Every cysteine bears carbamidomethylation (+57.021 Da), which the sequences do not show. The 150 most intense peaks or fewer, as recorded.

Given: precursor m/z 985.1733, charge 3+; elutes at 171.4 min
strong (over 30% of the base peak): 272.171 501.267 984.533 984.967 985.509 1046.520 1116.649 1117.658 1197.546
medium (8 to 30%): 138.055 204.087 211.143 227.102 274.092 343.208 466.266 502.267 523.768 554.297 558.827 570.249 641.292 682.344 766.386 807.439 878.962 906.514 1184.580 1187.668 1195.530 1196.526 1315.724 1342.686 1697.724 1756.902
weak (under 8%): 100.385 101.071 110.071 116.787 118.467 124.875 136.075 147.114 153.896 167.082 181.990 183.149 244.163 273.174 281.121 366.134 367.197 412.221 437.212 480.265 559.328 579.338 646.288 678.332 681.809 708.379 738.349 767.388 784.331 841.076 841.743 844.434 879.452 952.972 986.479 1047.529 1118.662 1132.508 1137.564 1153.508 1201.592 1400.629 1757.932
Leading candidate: VGNPSVQGGQCLPETNQAPLVVEVHPAR
Match confidence: 90%
Modified residues: only the fixed ones
Elemental formula: C126H205N39O41S
Precursor error: +3.5 ppm
Share of listed intensity explained: 35%
Taxon: Homo sapiens
Precursor neutral mass: 2952.498 Da
Order taken from the database: V1-V6, G8-L12, P13-N16, P19-L20, P26-R28
Fragment assignments: 101.071 imm(Q); 110.071 imm(H); 343.208 y_3; 437.212 b_5-H2O; 480.265 y_4; 554.297 b_6; 558.827 y_10^2; 559.328 y_10^2 M+1; 570.249 int PETNQ; 579.338 y_5; 682.344 b_7; 708.379 y_6; 807.439 y_7; 878.962 y_16^2; 906.514 y_8; 1116.649 y_10; 1117.658 y_10 M+1; 1118.662 y_10 M+2; 1187.668 y_11; 1197.546 b_12; 1315.724 y_12; 1756.902 y_16

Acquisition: The biological material was derived from Homo sapiens. Recorded for this sample: fraction: 05. Peptide fragmentation: HCD.